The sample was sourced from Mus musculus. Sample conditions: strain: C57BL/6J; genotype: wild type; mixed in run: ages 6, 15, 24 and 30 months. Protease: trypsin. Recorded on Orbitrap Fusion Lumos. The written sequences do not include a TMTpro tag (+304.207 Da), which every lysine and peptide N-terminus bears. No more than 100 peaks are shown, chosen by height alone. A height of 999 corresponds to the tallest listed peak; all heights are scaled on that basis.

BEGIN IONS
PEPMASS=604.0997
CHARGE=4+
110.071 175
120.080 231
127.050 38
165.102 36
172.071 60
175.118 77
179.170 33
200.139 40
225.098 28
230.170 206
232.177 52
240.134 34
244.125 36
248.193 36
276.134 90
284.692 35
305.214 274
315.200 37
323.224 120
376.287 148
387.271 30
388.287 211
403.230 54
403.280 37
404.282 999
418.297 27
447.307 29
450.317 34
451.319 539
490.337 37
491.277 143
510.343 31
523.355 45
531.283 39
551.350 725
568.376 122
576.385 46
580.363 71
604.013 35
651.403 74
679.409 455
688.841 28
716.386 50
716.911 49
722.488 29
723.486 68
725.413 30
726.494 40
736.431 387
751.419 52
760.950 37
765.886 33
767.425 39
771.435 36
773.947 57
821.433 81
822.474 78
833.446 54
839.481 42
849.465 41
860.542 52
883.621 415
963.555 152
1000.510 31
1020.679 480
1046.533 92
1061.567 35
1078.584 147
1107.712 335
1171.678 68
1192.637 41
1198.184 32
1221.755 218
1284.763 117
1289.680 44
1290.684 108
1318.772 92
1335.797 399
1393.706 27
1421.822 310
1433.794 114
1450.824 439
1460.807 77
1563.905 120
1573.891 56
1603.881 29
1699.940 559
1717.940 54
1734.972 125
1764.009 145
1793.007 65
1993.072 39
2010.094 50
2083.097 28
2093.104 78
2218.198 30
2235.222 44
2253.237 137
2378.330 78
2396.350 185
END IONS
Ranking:
#1 VFQGNLDNNSHKK (99%)
Modified residues: only the fixed ones
Elemental formula: C88[13C]21H176N24[15N]6O30
Precursor mass error: +0.1 ppm
Share of listed intensity explained: 62%
Bond coverage: 12 of 12
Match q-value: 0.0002
Species: Mus musculus
Neutral mass: 2412.370 Da
Labelled peaks: immonium H 110.071 | immonium F 120.080 | int. GN 172.071 | int. SH 225.098 | int. FQ 276.134 | cleaved tag 305.214 | a1 376.287 | b1 404.282 | y1 451.319 | a2 523.355 | b2 551.350 | b3 679.409 | y7-H2O^2 716.911 | b4 736.431 | b11^2 765.886 | y8-NH3^2 773.947 | b5-NH3 833.446 | y9^2 839.481 | y2 883.621 | b6 963.555 | y3 1020.679 | b7-NH3 1061.567 | b7 1078.584 | y4 1107.712 | b8 1192.637 | y5 1221.755 | y6-NH3 1318.772 | y6 1335.797 | b10 1393.706 | y7-NH3 1433.794 | y7 1450.824 | y8 1563.905 | y10-NH3 1717.940 | y10 1734.972 | y12-NH3 1993.072 | y12 2010.094